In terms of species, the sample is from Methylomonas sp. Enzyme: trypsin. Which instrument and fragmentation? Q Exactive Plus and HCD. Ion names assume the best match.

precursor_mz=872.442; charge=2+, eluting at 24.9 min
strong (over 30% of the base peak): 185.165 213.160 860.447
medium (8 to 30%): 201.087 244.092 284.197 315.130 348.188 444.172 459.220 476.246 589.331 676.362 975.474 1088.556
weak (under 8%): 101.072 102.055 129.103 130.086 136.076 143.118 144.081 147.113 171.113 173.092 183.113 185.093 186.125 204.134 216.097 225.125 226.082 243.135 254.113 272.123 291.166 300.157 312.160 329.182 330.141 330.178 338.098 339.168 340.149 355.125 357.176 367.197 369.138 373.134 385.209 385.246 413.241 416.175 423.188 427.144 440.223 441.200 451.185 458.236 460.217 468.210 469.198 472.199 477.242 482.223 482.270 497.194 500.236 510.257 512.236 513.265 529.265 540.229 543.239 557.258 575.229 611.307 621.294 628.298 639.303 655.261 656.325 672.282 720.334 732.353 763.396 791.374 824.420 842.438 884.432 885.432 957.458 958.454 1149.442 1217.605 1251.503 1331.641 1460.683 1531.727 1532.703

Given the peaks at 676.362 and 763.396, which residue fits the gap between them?
The gap comes to 87.034. The residue that fits is serine (S), residue mass 87.032.

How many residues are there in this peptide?
Number of residues: 17.

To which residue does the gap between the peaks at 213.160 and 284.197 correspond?
The interval measures 71.037 and matches alanine (A), residue mass 71.037.

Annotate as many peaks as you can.
147.113 [y1] | 204.134 [y2] | 291.166 [y3] | 348.188 [y4] | 476.246 [y5] | 589.331 [y6] | 676.362 [y7] | 763.396 [y8] | 860.447 [y9] | 975.474 [y10] | 1088.556 [y11] | 1217.605 [y12] | 1331.641 [y13] | 1460.683 [y14] | 1531.727 [y15] | 213.160 [b2] | 284.197 [b3] | 413.241 [b4] | 656.325 [b6] | 884.432 [b8] | 129.103 [y1-H2O] | 130.086 [y1-NH3] | 186.125 [y2-H2O] | 330.178 [y4-H2O] | 458.236 [y5-H2O] | 459.220 [y5-NH3] | 842.438 [y9-H2O] | 957.458 [y10-H2O] | 958.454 [y10-NH3] | 510.257 [b5-NH3] | 639.303 [b6-NH3] | 185.165 [a2] | 385.246 [a4] | 143.118 [internal VA-CO] | 171.113 [internal VA] | 173.092 [internal AE-CO] | 185.093 [internal PS] | 201.087 [internal AE] | 216.097 [internal EN-CO] | 225.125 [internal EL-H2O] | 226.082 [internal EN-H2O] | 243.135 [internal EL] | 244.092 [internal EN] | 254.113 [internal PSS-H2O] | 272.123 [internal PSS] | 300.157 [internal VAE] | 315.130 [internal AEN] | 329.182 [internal SIQ] | 330.141 [internal QGSG] | 339.168 [internal NEL-H2O] | 355.125 [internal ENE-H2O] | 357.176 [internal NEL] | 373.134 [internal ENE] | 385.209 [internal PSSI] | 444.172 [internal AENE] | 513.265 [internal PSSIQ] | 101.072 [immonium Q] | 102.055 [immonium E]

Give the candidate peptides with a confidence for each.
LVAENELDPSSIQGSGK (99%)

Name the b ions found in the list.
b2, b3, b4, b6 and b8.

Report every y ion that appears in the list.
y1, y2, y3, y4, y5, y6, y7, y8, y9, y10, y11, y12, y13, y14 and y15.

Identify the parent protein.
Dihydrolipoyllysine-residue succinyltransferase component of 2-oxoglutarate dehydrogenase complex (A1507_01940, A0A177N2S3, Methylomonas koyamae), residues 102 to 118 (other genes whose proteins hold it: 1).